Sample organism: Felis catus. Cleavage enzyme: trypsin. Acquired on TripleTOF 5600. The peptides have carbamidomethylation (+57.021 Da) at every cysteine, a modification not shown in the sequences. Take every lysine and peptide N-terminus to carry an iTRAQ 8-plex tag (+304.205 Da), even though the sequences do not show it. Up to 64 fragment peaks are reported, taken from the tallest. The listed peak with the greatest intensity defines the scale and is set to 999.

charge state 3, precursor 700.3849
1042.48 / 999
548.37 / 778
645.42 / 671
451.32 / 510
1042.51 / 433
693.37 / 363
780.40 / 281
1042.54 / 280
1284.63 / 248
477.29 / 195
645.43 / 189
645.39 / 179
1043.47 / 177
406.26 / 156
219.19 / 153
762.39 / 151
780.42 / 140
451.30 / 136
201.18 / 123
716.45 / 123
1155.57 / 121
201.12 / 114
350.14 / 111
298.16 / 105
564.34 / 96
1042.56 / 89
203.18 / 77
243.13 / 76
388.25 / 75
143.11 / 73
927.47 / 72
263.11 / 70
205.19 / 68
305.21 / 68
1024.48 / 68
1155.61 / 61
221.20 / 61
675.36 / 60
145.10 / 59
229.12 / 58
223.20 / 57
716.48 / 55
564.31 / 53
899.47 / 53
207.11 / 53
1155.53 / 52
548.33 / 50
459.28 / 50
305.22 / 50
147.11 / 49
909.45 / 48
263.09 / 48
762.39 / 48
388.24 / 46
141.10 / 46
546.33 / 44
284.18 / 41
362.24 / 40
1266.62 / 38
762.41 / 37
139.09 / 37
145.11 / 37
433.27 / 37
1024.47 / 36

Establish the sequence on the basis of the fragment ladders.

Precursor neutral mass is 2098.133 Da (m/z 700.3849, charge state 3+).

y ladder (C-terminus first), start = water + proton (19.018):
y1 451.32: +432.30 = K(+304.21)
y2 548.37: +97.05 = P
y3 645.43: +97.06 = P
y4 716.45: +71.02 = A
Spacing between the final y ion and MH+: 1382.69 = a gap, left open

Stepping through the b ions from the N-terminus, beginning from a proton (1.007):
b1 406.26: +405.25 = T with the terminal +304.21
b2 477.29: +71.03 = A
b3 564.34: +87.05 = S
b4 693.37: +129.03 = E
b5 780.40: +87.03 = S
b6 927.47: +147.07 = F
b7 1042.51: +115.04 = D
b9 1284.63: +242.12 = a gap, perhaps E + L/I, or N + Q

Joining the ladders at b 1284.63 and y 716.45: 99.07 = V

These singly charged ions give only part of the sequence: TASESFD[242.12 Da]VAPPK.

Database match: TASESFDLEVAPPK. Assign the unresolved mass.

242.12 = LE (calculated 242.127)
Its calculated mass is 2098.141 Da, and the precursor gives 2098.133.

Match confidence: firm
Explained peaks:
int. DL-CO: 201.12
int. DL: 229.12
int. LE: 243.13
int. SFD: 350.14
b1: 406.26
y1: 451.32
b2-H2O: 459.28
b2: 477.29
b3-H2O: 546.33
y2: 548.37
b3: 564.34
y3: 645.43
b4-H2O: 675.36
b4: 693.37
y4: 716.45
b5-H2O: 762.39
b5: 780.40
a6: 899.47
b6-H2O: 909.45
b6: 927.47
b7-H2O: 1024.48
b7: 1042.51
b8: 1155.57
b9-H2O: 1266.62
b9: 1284.63